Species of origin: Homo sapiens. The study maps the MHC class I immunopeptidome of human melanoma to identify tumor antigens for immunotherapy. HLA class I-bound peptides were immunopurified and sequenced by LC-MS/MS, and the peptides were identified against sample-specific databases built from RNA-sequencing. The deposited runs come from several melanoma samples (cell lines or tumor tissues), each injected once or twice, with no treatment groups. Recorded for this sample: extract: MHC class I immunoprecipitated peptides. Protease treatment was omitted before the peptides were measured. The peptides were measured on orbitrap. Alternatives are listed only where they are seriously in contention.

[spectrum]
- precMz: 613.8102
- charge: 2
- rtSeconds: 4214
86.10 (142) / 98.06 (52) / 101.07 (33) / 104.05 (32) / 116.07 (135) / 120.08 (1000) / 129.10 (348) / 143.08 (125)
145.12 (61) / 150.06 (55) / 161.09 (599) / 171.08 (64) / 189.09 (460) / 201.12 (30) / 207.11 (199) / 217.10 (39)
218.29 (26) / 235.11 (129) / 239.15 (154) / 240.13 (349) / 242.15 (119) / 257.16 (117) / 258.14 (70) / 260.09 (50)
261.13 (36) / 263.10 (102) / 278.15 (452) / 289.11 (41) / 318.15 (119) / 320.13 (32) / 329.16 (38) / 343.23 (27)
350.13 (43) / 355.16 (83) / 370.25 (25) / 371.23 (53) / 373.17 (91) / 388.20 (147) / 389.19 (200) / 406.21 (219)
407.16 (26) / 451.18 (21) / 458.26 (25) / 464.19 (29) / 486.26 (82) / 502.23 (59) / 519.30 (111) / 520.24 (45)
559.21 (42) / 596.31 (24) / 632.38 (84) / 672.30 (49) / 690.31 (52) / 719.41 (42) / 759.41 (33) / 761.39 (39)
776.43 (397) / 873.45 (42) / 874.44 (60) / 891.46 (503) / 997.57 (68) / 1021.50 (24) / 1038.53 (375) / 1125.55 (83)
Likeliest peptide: TSFDGSLIQKM, 99%
Modified residues: none
Molecular formula: C53H87N13O18S
Calculated mass: 1225.6013 Da
Intensity explained: 82%
Bond coverage: 10 of 10
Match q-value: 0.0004
Source protein: Transcriptional regulator Kaiso (ZBTB33, Q86T24)
Residues: 365-375
Protein's organism: Homo sapiens
Measured neutral mass: 1225.606 Da
Assigned peaks:
- Imm-F, 120.08
- a2, 161.09
- y8, 891.46
- b2, 189.09
- y2, 278.15
- y7, 776.43
- y9, 1038.53
- internal GSL-H2O, 240.13
- y3, 406.21
- y3-NH3, 389.19
- internal SF-CO, 207.11
- y3-H2O, 388.20
- Imm-L/I, 86.10
- internal SF, 235.11
- b3-H2O, 318.15
- internal IQ, 242.15
- internal QK, 257.16
- y4, 519.30
- internal FD, 263.10
- internal DGSL, 373.17
- y5, 632.38
- y10, 1125.55
- internal GSL, 258.14
- b2-H2O, 171.08
- y8-NH3, 874.44
- y1, 150.06
- internal GSLI, 371.23
- b7-H2O, 690.31
- internal DGS, 260.09
- internal SFD, 350.13
- y6, 719.41
- y8-H2O, 873.45
- internal SF-H2O, 217.10
- y2-NH3, 261.13
- Imm-Q, 101.07
- y7-NH3, 759.41
- internal FDG, 320.13
- Imm-M, 104.05
- internal SL, 201.12
- internal SFDG, 407.16
- internal IQK, 370.25
- y9-NH3, 1021.50
- b4, 451.18